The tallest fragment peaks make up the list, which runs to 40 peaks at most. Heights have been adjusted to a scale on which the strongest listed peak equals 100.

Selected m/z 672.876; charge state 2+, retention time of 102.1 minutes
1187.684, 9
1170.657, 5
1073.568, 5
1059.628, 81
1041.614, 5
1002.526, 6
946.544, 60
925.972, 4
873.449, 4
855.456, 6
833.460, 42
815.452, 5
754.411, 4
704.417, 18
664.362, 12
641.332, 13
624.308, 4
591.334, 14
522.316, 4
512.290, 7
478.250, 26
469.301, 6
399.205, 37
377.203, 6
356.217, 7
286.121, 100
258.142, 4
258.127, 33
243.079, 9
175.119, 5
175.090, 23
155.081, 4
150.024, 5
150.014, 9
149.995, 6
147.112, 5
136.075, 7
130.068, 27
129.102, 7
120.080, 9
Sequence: (+26)-MQLLEIITTEK
Match confidence: 90%
Calculated monoisotopic mass: 1343.7370 Da
Backbone bonds with an ion: 9 of 10
Source protein: Trifunctional enzyme subunit alpha, mitochondrial (HADHA, P40939)
Observed mass: 1343.737 Da
Order not shown by the fragments: T9-E10
Fragment ions:
1187.684, 9 <y(10)>
1170.657, 5 <y(10)-NH3>
1073.568, 5 <?>
1059.628, 81 <y(9)>
1041.614, 5 <y(9)-H2O>
1002.526, 6 <?>
946.544, 60 <y(8)>
925.972, 4 <?>
873.449, 4 <?>
855.456, 6 <?>
833.460, 42 <y(7)>
815.452, 5 <y(7)-H2O>
754.411, 4 <b(6)>
704.417, 18 <y(6)>
664.362, 12 <p-NH3²⁺>
641.332, 13 <b(5)>
624.308, 4 <b(5)-NH3>
591.334, 14 <y(5)>
522.316, 4 <?>
512.290, 7 <b(4)>
478.250, 26 <y(4)>
469.301, 6 <int LLEI>
399.205, 37 <b(3)>
377.203, 6 <y(3)>
356.217, 7 <int LLE>
286.121, 100 <b(2)>
258.142, 4 <y(2)-H2O>
258.127, 33 <a(2)>
243.079, 9 <?>
175.119, 5 <?>
175.090, 23 <?>
155.081, 4 <?>
150.024, 5 <?>
150.014, 9 <?>
149.995, 6 <?>
147.112, 5 <y(1)>
136.075, 7 <?>
130.068, 27 <a(1)>
129.102, 7 <y(1)-H2O>
120.080, 9 <?>

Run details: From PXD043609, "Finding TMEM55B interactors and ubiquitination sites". Species of origin: Homo sapiens. Digested with trypsin. Recorded with HCD fragmentation (instrument: Orbitrap Fusion Lumos).